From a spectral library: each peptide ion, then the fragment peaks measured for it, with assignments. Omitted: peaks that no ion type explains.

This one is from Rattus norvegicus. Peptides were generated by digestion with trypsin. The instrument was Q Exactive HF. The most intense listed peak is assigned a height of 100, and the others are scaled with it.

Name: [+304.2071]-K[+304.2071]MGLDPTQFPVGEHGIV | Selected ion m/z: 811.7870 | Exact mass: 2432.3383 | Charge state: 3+
MZ  Abundance  assignment
2009.105  15  b13
1880.062  5  b12
1823.047  6  b11
1626.917  51  b9
1598.925  12  a9
1479.850  49  b8
1461.839  11  b8-H2O
1451.859  10  a8
1351.792  14  b7
1333.782  6  b7-H2O
1280.665  19  y12
1153.690  100  b5
1038.664  9  b4
1010.667  5  a4
954.507  6  y9
807.436  20  y8
737.518  5  b1
611.315  6  y6
577.274  6  int PVGEHG
425.251  13  y4
383.192  6  int GLDP
381.152  5  int GEHG
324.131  4  int GEH
308.172  5  int HGI
305.215  7  tag ion
254.148  4  int PVG
195.088  8  int HG
120.081  14  imm F
110.071  42  imm H
$$$$
Est. probability: 0.99

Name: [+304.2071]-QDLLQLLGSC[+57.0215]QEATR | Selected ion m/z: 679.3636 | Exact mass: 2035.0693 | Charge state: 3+
MZ  Abundance  assignment
1262.616  7  y11
1245.590  3  y11-NH3
1244.604  2  y11-H2O
1134.557  19  y10
1116.546  1  y10-H2O
1021.473  42  y9
1015.611  13  b6
1004.451  2  y9-NH3
1003.462  3  y9-H2O
998.584  1  b6-NH3
987.617  1  a6
908.388  100  y8
902.526  47  b5
891.364  4  y8-NH3
890.378  6  y8-H2O
874.532  4  a5
851.367  18  y7
774.468  58  b4
764.335  10  y6
746.473  4  a4
661.384  90  b3
633.389  6  a3
604.305  6  y5
587.277  2  y5-NH3
548.300  47  b2
476.246  4  y4
433.273  5  b1
418.139  1  int C[+57.0215]QE
355.234  1  int LLQ
347.204  6  y3
305.214  2  tag ion
289.096  2  int C[+57.0215]Q
276.167  3  y2
242.150  8  int LQ
227.175  1  int LL
214.155  3  int LQ-CO
199.180  3  int LL-CO
175.119  7  y1
$$$$
Est. probability: 0.99